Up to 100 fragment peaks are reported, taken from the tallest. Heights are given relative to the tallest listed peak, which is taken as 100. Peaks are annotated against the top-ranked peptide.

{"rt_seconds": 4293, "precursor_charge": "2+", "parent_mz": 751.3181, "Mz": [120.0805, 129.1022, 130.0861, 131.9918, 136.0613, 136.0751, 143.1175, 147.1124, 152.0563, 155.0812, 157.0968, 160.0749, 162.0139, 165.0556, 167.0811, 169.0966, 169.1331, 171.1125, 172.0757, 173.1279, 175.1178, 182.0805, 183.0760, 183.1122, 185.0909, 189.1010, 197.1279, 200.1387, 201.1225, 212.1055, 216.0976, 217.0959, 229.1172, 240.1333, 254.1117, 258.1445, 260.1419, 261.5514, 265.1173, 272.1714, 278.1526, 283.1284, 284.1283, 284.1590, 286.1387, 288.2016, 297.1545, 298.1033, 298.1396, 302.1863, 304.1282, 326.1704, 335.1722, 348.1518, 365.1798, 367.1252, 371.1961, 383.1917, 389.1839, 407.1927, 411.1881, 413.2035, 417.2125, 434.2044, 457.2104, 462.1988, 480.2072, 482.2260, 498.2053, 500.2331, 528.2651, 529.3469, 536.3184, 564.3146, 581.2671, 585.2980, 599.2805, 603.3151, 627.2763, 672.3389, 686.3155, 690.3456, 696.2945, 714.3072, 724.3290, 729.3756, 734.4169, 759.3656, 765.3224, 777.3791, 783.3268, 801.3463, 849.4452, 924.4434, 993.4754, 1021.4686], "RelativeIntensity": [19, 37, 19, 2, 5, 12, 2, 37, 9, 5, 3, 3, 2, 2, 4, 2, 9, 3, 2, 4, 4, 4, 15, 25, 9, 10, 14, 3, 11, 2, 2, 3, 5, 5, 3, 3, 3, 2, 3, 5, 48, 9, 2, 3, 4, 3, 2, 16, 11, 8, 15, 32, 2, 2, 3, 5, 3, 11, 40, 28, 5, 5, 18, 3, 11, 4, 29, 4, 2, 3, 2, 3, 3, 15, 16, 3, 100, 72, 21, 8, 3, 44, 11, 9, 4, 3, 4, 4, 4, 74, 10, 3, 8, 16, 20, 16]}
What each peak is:
147.1124: y1
278.1526: y2
407.1927: y3
603.3151: y5
690.3456: y6
777.3791: y7
924.4434: y8
183.0760: b2
298.1033: b3
411.1881: b4
129.1022: y1-18
130.0861: y1-17
260.1419: y2-18
389.1839: y3-18
672.3389: y6-18
759.3656: y7-18
993.4754: y9-98
480.2072: b5-98
627.2763: b6-98
714.3072: b7-98
801.3463: b8-98
155.0812: a2
383.1917: a4
157.0968: internal SP-28
167.0811: internal SP-18
169.1331: internal PV-28
185.0909: internal SP
197.1279: internal PV
201.1225: internal DL-28
229.1172: internal DL
284.1590: internal SPV
326.1704: internal PVE
413.2035: internal SPVE
457.2104: internal PVEM
120.0805: immonium F
What it could be:
* [Gln->pyro-Glu]-QADLS[Phospho]FSSPVEMK (confidence 0.99)
PTMs: cyclisation to pyroglutamate on the N-terminus and phosphorylation on S5 | Precursor error: +0.6 ppm | Intensity explained: 62% | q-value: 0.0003

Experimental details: Species: Mus musculus. Experimental condition: extract: phosphopeptides (titanium dioxide enrichment). Protein cleavage by trypsin. Data were collected on Q Exactive.